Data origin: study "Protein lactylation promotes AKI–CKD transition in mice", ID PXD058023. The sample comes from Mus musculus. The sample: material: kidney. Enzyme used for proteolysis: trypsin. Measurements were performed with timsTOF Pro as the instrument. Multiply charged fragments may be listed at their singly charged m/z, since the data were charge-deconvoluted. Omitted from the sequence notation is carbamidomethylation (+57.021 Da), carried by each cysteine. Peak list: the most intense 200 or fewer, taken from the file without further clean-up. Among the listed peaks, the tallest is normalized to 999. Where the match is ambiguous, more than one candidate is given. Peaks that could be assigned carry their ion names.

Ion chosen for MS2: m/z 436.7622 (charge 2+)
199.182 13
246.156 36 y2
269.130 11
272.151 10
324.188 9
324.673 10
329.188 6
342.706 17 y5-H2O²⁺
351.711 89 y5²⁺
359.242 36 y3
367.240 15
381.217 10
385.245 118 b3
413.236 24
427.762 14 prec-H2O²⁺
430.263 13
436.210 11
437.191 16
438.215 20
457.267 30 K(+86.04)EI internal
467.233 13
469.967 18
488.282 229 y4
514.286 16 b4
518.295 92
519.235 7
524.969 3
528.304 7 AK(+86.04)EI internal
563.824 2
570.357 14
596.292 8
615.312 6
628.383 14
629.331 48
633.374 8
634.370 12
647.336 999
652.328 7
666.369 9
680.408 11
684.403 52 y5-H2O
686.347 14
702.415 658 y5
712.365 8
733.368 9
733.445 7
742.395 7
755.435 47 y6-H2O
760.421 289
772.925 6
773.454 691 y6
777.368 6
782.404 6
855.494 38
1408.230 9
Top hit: VAK(+86.04)EIAR (prob. 0.90)
Modifications: hydroxyisobutyrylation on K3 | Molecular formula: C38H69N11O12 | Calculated mass: 871.5127 Da | Precursor mass error: -3.3 ppm | Explained intensity: 53% | Bonds covered: 5 of 6 | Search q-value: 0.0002 | Protein's organism: Mus musculus | Stretches of unproven order: A6-R7